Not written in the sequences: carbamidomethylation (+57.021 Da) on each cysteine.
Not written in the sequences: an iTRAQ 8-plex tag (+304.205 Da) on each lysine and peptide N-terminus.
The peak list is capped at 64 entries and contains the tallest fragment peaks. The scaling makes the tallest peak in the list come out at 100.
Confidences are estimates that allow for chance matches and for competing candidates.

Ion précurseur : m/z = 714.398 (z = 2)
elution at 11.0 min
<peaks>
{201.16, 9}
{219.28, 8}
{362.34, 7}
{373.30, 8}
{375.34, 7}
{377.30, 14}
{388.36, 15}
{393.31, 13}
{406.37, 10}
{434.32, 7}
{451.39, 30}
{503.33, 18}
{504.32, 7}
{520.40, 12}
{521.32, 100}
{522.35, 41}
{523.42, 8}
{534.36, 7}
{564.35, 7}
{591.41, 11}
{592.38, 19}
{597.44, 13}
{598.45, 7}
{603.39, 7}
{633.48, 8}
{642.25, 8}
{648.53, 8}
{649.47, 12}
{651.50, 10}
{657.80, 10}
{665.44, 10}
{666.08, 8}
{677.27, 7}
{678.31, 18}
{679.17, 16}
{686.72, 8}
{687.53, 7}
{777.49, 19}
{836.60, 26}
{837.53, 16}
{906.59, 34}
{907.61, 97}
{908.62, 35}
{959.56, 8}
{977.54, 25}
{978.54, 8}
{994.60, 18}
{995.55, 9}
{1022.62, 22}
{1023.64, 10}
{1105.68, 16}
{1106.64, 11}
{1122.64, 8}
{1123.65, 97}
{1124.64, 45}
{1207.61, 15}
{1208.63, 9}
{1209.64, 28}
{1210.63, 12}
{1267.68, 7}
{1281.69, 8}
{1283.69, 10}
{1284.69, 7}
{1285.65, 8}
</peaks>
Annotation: 451.39 = y1 +K | 651.50 = y3 +EA | 836.60 = y5 +GQ | 907.61 = y6 +A | 1022.62 = y7 +D | 406.37 = b1 +T | 521.32 = b2 +D | 592.38 = b3 +A | 649.47 = b4 +G | 777.49 = b5 +Q | 906.59 = b6 +E | 977.54 = b7 +A | 434.32 = y1-17 | 633.48 = y3-18 | 503.33 = b2-18 | 959.56 = b7-18 | 564.35 = a3 | 837.53 = y5 iso1 | 908.62 = y6 iso1 | 978.54 = b7 iso1 | 1023.64 = y7 iso1
Top candidate: TDAGQEAK - very high
Mods: only the fixed ones
Molecular formula: C46[13C]14H102N16[15N]2O21
Calculated monoisotopic mass: 1426.7877 Da
Bonds covered: 7 of 7
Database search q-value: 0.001
Source protein: Complement C3 (C3, P01026)
Neutral mass: 1426.781 Da
Residues whose order the peaks leave open: none

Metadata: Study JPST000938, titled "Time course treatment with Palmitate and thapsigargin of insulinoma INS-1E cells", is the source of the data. organism=Rattus rattus. Experimental condition: material: INS-1E insulinoma cells; strain: INS-1E. The sample was digested using trypsin. Instrument used: LTQ Orbitrap Velos. Fragmentation used: CID. Expect fragment mass errors of up to 0.5 m/z.